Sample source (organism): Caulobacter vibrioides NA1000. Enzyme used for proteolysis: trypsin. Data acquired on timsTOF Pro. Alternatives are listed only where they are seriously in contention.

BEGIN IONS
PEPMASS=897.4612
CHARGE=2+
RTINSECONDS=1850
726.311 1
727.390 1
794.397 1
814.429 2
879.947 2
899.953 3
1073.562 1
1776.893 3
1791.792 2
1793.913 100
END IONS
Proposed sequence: HVGSNGAGLSVDVDTIPR
Certainty: 0.60
Other candidates: something unlisted, probability 0.40
Observed mass: 1792.908 Da
Peaks accounted for:
* 1793.913 = precursor